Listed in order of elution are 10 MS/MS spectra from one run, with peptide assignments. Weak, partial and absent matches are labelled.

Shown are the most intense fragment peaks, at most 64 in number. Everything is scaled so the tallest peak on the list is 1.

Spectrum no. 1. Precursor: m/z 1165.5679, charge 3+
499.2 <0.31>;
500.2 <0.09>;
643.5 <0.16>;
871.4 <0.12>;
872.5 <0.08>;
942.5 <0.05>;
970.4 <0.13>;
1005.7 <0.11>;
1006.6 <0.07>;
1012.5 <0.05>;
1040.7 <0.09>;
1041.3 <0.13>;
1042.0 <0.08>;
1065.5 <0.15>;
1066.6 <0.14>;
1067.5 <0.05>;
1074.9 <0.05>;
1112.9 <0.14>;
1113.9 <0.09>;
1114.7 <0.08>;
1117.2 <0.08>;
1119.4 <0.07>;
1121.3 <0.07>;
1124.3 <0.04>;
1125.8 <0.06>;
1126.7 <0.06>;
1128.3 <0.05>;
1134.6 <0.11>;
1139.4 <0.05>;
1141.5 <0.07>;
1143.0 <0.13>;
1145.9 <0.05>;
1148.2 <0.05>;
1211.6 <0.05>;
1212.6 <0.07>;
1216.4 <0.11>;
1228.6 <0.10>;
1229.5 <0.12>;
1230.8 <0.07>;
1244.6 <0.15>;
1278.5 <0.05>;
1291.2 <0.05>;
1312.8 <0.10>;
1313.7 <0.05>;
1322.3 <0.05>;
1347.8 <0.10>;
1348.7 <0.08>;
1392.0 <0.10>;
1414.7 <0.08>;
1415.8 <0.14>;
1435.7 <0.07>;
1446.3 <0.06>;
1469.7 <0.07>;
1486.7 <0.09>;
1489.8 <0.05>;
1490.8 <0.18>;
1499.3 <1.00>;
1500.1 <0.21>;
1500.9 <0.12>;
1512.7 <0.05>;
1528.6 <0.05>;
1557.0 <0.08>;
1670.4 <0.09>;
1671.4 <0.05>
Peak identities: 643.5 is y4+, 871.4 is y5+ +C[Nethylmaleimide], 1065.5 is y7+ +GH, 1228.6 is y8+ +Y, 1414.7 is y9+ +W, 1143.0 is y16++, 499.2 is b3+ +[TMT6plex]-GPN[Deamidated], 1012.5 is b10+, 1348.7 is b13+ +AQH, 1435.7 is b14+ +S, 970.4 is b17++ +QC[Nethylmaleimide]F, 1005.7 is b18++ +A, 1041.3 is b19++ +A, 1312.8 is b23++, 1489.8 is y25-H2O++, 500.2 is b3+ isotope, 872.5 is y5+ isotope
First choice: [TMT6plex]-GPN[Deamidated]GASAGVAAQHSQC[Nethylmaleimide]FAAWYGHC[Nethylmaleimide]PGLK[TMT6plex]
Certainty: medium

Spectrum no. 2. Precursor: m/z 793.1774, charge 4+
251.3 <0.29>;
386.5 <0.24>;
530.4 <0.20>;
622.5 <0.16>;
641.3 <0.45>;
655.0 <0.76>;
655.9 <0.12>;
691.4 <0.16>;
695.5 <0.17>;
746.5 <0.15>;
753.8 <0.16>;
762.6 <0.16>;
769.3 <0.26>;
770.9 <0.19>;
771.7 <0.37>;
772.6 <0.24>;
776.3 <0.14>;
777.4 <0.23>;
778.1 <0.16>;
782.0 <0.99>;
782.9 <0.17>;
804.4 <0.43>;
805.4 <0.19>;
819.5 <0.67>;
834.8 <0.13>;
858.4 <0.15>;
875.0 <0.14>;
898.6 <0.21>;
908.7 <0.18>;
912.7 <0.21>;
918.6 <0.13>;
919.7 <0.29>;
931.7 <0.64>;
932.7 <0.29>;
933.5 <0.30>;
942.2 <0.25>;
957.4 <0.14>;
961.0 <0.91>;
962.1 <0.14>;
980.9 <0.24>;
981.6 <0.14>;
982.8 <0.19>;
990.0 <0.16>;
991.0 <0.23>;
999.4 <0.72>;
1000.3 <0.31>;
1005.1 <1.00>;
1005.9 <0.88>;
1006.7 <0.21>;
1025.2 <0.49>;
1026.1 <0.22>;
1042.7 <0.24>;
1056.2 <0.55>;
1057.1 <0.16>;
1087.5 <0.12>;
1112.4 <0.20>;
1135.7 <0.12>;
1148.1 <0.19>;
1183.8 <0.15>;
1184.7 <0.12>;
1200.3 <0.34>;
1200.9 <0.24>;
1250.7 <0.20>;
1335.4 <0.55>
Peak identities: 251.3 is y4++, 530.4 is y10++, 875.0 is y16++, 931.7 is y17++ +L, 1200.3 is y21++, 919.7 is y22+++ +K[TMT6plex], 957.4 is y23+++ +L, 771.7 is b3+ +[TMT6plex]-ALK[TMT6plex], 655.0 is b7++, 769.3 is b9++ +LS[Formyl], 834.8 is b10++ +M, 898.6 is b11++ +Q, 942.2 is b12++ +S, 1056.2 is b14++ +VE, 1148.1 is b16++ +IA, 1335.4 is b20++, 999.4 is b23+++ +GIR, 858.4 is y8-NH3+, 386.5 is b3++ or a2+
First choice: [TMT6plex]-ALK[TMT6plex]PPC[Nethylmaleimide]DLS[Formyl]MQSVEIAGTTDGIRR
Certainty: medium
Runners-up: [TMT6plex]-ALK[TMT6plex]PPC[Nethylmaleimide]DLSMQS[Formyl]VEIAGTTDGIRR - very low
The peaks do not settle the modification site.

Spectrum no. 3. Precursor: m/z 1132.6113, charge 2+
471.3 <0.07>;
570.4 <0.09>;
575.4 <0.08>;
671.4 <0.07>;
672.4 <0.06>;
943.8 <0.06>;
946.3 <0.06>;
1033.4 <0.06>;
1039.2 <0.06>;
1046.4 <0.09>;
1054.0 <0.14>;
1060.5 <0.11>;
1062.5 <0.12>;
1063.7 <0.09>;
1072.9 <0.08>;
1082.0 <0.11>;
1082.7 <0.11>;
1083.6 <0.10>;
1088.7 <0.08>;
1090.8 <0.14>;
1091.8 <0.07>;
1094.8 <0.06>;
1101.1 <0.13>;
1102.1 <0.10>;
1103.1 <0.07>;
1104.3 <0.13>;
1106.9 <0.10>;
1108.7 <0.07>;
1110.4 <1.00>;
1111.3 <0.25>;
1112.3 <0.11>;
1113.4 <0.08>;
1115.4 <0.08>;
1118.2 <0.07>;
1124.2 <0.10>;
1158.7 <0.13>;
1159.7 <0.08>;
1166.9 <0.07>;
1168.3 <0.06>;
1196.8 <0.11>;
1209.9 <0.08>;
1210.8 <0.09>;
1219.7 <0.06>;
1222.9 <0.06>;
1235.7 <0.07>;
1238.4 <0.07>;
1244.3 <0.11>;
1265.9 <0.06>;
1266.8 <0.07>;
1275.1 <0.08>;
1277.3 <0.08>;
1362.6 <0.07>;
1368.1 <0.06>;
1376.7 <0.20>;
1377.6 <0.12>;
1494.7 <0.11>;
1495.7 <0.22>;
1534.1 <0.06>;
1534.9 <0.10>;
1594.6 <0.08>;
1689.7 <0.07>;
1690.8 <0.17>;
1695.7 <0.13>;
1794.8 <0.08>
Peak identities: 575.4 is y3+ +QAK[TMT6plex], 1082.0 is y6+ +C[Nethylmaleimide]YD, 1196.8 is y7+ +S[Formyl], 1494.7 is y10+ +GQL, 471.3 is b3+ +[TMT6plex]-GAL, 570.4 is b4+ +V, 1166.9 is b10-NH3+
First choice: [TMT6plex]-GALVTVGQLS[Formyl]C[Nethylmaleimide]YDQAK[TMT6plex]
Certainty: very low

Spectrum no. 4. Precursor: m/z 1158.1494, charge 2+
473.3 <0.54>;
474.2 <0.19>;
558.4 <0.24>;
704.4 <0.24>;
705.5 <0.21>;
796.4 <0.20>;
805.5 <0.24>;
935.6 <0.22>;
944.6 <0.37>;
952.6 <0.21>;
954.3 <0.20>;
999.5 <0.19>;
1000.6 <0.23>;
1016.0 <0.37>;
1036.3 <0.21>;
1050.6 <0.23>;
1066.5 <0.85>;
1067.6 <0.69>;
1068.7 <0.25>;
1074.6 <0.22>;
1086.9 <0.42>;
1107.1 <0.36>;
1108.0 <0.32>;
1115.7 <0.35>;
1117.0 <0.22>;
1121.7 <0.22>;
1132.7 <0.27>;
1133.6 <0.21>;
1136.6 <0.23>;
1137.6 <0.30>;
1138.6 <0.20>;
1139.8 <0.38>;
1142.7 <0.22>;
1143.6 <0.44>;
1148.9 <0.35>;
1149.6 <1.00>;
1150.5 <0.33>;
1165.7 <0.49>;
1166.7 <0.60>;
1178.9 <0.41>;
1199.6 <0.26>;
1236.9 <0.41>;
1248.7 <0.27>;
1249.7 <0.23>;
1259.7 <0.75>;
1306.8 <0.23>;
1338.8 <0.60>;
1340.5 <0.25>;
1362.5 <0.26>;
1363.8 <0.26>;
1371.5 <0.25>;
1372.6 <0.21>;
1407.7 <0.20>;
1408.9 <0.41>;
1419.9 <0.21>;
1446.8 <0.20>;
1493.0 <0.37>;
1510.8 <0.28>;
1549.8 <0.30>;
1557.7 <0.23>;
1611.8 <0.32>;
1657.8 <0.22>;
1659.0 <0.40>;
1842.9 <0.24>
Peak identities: 473.3 is y2+ +PK[TMT6plex], 1149.6 is y9+, 1248.7 is y10+ +V, 1363.8 is y11+ +N[Deamidated], 1510.8 is y12+ +F, 1611.8 is y13+ +T, 704.4 is b4+, 805.5 is b5+ +T, 952.6 is b6+ +F, 1166.7 is b8+ +N[Deamidated]V, 1407.7 is b11+ +PGS, 1842.9 is b15+, 1132.7 is y9-NH3+, 935.6 is b6-NH3+, 1050.6 is b7-NH3+, 1446.8 is b12-H2O+, 1148.9 is precursor-H2O++, 474.2 is y2+ isotope, 1133.6 is y9-NH3+ isotope, 1150.5 is y9+ isotope, 1249.7 is y10+ isotope
First choice: [TMT6plex]-TLLFTFN[Deamidated]VPGSGNTYPK[TMT6plex]
Certainty: medium

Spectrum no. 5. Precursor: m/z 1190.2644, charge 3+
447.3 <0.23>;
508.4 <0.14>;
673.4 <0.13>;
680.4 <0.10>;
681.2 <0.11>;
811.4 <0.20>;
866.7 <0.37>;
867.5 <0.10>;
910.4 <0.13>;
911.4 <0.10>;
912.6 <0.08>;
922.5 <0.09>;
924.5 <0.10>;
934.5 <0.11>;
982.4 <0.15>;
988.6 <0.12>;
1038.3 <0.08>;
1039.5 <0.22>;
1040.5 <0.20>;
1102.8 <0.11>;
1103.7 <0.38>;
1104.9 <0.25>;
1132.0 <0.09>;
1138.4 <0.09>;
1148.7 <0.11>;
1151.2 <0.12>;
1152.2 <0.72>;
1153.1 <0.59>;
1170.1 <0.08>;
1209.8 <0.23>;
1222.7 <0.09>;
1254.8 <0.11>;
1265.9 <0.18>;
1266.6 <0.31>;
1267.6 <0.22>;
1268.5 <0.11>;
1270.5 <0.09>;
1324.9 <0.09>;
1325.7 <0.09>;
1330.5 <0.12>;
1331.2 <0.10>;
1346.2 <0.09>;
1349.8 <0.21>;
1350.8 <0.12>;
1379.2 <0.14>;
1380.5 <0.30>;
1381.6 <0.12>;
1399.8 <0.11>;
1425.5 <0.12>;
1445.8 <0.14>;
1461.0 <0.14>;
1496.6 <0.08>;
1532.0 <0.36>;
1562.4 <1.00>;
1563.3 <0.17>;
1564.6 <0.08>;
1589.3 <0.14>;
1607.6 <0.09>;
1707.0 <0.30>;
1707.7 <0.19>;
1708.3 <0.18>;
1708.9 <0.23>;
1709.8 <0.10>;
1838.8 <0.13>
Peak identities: 447.3 is y2+ +AK[TMT6plex], 866.7 is y11++, 988.6 is y13++ +ED, 1038.3 is y14++ +V, 1103.7 is y15++ +M, 1152.2 is y16++ +P, 1265.9 is y18++ +IN, 1330.5 is y19++ +E, 508.4 is b2+ +[TMT6plex]-YD, 680.4 is b4+ +AT, 811.4 is b5+ +M, 910.4 is b6+ +V, 1039.5 is b7+ +E, 1266.6 is b9+ +IN, 1324.9 is b20++, 911.4 is b6+ isotope, 1267.6 is b9+ isotope
First choice: [TMT6plex]-YDATMVEINPMVEDSD[Dehydrated]GK[TMT6plex]VLC[Nethylmaleimide]MDAK[TMT6plex]
Certainty: low
Runners-up: [TMT6plex]-YDATMVEINPMVEDS[Dehydrated]DGK[TMT6plex]VLC[Nethylmaleimide]MDAK[TMT6plex] - very low; [TMT6plex]-YDATMVEINPMVEDSDGK[TMT6plex]VLC[Nethylmaleimide]MD[Dehydrated]AK[TMT6plex] - very low
The peaks do not settle the modification site.

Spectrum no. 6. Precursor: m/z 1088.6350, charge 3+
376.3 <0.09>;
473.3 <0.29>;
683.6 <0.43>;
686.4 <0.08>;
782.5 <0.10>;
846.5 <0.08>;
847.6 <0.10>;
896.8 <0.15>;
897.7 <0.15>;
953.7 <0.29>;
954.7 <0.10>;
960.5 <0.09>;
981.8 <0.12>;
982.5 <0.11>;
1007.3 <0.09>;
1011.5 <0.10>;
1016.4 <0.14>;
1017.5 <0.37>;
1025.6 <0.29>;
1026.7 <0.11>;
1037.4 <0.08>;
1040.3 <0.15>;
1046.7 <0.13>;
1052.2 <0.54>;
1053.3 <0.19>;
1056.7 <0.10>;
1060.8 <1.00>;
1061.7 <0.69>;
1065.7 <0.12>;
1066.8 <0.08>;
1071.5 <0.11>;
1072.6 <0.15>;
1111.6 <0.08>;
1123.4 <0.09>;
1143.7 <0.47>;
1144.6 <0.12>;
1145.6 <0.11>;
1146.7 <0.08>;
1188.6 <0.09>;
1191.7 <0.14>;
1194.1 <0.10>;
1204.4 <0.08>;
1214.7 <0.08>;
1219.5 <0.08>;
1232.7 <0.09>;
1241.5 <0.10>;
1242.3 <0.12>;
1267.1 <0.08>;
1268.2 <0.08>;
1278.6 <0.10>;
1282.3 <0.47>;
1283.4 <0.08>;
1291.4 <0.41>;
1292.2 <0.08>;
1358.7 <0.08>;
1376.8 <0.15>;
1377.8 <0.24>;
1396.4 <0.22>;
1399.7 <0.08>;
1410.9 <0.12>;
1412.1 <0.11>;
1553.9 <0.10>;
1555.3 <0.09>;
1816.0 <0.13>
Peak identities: 376.3 is y1+ +K[TMT6plex], 473.3 is y2+ +P, 683.6 is y4+ +PL, 782.5 is y5+ +V, 1046.7 is y7+ +YT, 1143.7 is y8+ +P, 1214.7 is y9+ +A, 1188.6 is y18++, 686.4 is b4+, 847.6 is b11++, 1025.6 is b15++, 1060.8 is b16++ +A, 1241.5 is b19++ +PYT, 1291.4 is b20++ +V, 1396.4 is b22++ +PL, 1410.9 is y22-H2O++, 1052.2 is b16-H2O++, 1232.7 is b19-H2O++, 1282.3 is b20-H2O++, 953.7 is y16++ or b13++, 1358.7 is y11+ or b8+, 1144.6 is y8+ isotope
First choice: [TMT6plex]-T[Dehydrated]IPYSDK[TMT6plex]LFGMVLGSAPYTVPLPK[TMT6plex]
Certainty: very low
Runners-up: [TMT6plex]-TIPYSD[Dehydrated]K[TMT6plex]LFGMVLGSAPYTVPLPK[TMT6plex] - very low; [TMT6plex]-TIPYS[Dehydrated]DK[TMT6plex]LFGMVLGSAPYTVPLPK[TMT6plex] - very low
The peaks do not settle the modification site.

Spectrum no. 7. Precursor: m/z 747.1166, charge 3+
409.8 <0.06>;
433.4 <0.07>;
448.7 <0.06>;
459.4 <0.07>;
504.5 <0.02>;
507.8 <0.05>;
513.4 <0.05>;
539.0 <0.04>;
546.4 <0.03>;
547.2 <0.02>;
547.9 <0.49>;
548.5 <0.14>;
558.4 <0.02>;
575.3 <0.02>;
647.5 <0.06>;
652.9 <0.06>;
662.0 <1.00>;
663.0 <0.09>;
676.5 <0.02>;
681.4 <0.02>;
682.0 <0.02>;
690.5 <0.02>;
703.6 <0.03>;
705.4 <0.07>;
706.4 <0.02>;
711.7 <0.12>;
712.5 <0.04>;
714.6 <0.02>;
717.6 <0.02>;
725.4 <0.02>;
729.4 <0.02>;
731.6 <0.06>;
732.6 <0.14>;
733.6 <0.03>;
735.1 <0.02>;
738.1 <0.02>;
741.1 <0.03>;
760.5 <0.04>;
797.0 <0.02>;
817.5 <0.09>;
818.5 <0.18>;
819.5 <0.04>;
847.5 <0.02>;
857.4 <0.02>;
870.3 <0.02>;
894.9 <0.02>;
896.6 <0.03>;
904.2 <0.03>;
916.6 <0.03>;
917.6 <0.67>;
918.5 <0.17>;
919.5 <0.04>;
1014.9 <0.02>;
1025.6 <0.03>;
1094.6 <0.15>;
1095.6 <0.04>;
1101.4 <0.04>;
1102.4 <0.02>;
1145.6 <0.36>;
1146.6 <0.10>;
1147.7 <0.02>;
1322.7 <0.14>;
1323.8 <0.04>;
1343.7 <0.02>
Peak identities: 433.4 is y2+ +GK[TMT6plex], 546.4 is y3+ +L, 647.5 is y4+ +T, 760.5 is y5+ +L, 817.5 is y6+ +G, 1094.6 is y9+ +PT[Dehydrated]P, 547.9 is y9++, 1322.7 is y11+ +PM, 662.0 is y11++, 711.7 is y12++ +V, 558.4 is b4+, 705.4 is b5+ +F, 818.5 is b6+ +L, 917.6 is b7+ +V, 1145.6 is b9+ +PM, 797.0 is b14++, 847.5 is b15++ +T, 904.2 is b16++ +L, 896.6 is y7-H2O+, 652.9 is y11-H2O++, 706.4 is b5+ isotope, 819.5 is b6+ isotope, 918.5 is b7+ isotope, 1095.6 is y9+ isotope, 1146.6 is b9+ isotope, 1323.8 is y11+ isotope
First choice: [TMT6plex]-GISAFLVPMPT[Dehydrated]PGLTLGK[TMT6plex]
Certainty: low

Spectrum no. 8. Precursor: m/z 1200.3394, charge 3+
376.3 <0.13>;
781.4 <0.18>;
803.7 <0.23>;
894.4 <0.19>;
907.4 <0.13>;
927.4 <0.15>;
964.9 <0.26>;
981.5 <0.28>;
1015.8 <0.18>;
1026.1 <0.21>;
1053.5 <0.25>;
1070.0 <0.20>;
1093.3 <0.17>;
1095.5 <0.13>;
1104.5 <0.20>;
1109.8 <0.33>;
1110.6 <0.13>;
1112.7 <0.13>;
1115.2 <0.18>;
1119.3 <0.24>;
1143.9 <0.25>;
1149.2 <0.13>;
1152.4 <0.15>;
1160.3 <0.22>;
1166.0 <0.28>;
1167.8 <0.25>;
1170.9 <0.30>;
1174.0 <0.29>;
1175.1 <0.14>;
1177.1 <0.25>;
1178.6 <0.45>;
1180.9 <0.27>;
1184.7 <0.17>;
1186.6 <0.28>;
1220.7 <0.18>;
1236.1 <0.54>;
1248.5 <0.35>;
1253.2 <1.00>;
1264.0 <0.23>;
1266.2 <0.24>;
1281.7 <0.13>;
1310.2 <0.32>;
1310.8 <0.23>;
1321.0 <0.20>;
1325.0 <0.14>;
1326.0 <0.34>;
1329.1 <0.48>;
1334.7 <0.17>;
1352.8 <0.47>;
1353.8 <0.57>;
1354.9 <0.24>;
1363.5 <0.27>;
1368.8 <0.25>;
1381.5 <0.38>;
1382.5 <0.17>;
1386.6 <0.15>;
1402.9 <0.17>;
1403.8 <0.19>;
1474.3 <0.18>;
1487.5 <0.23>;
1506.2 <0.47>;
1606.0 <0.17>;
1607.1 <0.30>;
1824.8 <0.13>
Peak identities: 376.3 is y1+ +K[TMT6plex], 1184.7 is y7+, 1352.8 is y9+ +PA, 1606.0 is y12+ +GPV, 803.7 is y12++, 1109.8 is y18++, 1281.7 is y20++ +C[Nethylmaleimide]D, 1310.2 is y21++ +G, 1402.9 is y23++ +VS, 894.4 is b6+, 981.5 is b7+ +S, 1381.5 is b10+ +GC[Nethylmaleimide]D, 1026.1 is b17++, 1334.7 is y9-H2O+, 1248.5 is b9-H2O+, 1363.5 is b10-H2O+, 1115.2 is b19-H2O++, 1382.5 is b10+ isotope
First choice: [TMT6plex]-VVGYFVSGC[Nethylmaleimide]DPTIMGIGPVPAIN[Ammonia-loss]GALK[TMT6plex]K[TMT6plex]
Certainty: very low

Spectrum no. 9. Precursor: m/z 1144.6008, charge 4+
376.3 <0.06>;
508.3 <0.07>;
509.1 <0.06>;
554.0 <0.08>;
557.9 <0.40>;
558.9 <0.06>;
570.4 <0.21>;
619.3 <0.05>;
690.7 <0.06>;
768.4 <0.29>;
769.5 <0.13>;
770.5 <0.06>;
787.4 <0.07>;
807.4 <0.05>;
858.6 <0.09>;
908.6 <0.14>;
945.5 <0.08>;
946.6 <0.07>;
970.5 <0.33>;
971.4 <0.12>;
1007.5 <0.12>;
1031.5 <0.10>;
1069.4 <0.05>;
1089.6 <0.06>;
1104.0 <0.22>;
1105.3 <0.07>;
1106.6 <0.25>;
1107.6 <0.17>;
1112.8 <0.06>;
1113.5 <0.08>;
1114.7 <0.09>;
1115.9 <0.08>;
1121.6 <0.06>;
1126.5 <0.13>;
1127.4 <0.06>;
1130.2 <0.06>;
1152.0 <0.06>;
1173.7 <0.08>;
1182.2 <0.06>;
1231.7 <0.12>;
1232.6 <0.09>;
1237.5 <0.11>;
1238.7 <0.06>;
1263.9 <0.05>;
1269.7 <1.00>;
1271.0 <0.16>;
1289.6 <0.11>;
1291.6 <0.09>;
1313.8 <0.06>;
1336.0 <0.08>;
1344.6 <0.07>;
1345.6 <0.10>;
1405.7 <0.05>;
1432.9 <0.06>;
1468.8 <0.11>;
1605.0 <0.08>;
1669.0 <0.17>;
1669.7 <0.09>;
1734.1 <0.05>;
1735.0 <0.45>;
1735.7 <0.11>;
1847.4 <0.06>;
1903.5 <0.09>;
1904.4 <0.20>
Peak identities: 376.3 is y1+ +K[TMT6plex], 570.4 is y3+ +PP, 768.4 is y5+ +PT, 1106.6 is y8+ +PQL, 554.0 is y8++, 1237.5 is y9+ +M, 619.3 is y9++, 787.4 is b3+ +[TMT6plex]-K[TMT6plex]AE, 508.3 is b5++ +EV, 1114.7 is b6+ +V, 557.9 is b6++, 690.7 is b9++ +PPA, 1405.7 is b19++, 1669.7 is b24++, 1735.0 is b25++ +M, 1904.4 is b28++ +PQL, 1089.6 is y8-NH3+, 1291.6 is b8-NH3+, 1107.6 is y8+ isotope
First choice: [TMT6plex]-K[TMT6plex]AEEVVPPAMYQFS[Formyl]QYVC[Nethylmaleimide]QQTGLEMPQLPTPPK[TMT6plex]
Certainty: very low

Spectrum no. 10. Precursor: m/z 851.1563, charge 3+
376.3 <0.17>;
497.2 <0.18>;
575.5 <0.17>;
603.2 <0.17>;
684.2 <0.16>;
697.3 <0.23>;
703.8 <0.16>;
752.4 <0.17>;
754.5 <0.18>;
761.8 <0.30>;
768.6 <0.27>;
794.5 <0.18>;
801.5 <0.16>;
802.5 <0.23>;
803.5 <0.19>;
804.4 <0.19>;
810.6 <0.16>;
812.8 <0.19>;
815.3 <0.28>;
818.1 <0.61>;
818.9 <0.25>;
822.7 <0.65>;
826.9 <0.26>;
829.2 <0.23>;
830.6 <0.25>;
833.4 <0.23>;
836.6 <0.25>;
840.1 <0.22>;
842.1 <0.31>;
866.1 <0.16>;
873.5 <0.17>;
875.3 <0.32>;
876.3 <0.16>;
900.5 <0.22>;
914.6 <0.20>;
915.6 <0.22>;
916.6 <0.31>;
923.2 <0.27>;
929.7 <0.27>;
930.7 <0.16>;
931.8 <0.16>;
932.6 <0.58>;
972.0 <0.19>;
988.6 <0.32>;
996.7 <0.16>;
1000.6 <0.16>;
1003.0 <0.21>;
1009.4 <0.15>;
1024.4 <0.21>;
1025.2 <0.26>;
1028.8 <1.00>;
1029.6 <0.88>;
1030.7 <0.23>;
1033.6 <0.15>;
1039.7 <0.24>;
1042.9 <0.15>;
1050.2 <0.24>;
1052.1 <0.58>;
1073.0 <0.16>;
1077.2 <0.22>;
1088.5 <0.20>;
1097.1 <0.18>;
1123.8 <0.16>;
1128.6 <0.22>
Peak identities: 376.3 is y1+ +K[TMT6plex], 575.5 is y3+ +AQ, 916.6 is y6+ +LDL, 900.5 is b8+, 1128.6 is b10+ +VE, 818.1 is b14++, 988.6 is b17++ +LDL, 1024.4 is b18++ +A, 697.3 is b12++ or b5-H2O+
First choice: [TMT6plex]-MVLAAAGGVEHQQLLDLAQK[TMT6plex] picked at isotope +1
Certainty: low
Runners-up: [TMT6plex]-MVLAAAGGVEHQQ[Deamidated]LLDLAQK[TMT6plex] - very low; [TMT6plex]-MVLAAAGGVEHQ[Deamidated]QLLDLAQK[TMT6plex] - very low

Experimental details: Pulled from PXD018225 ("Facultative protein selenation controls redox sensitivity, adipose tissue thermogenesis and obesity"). Organism(s): Mus musculus. Digestion was done with trypsin. Note that the data were acquired on LTQ Orbitrap Velos with CID fragmentation. Expect fragment mass errors of up to 0.5 m/z.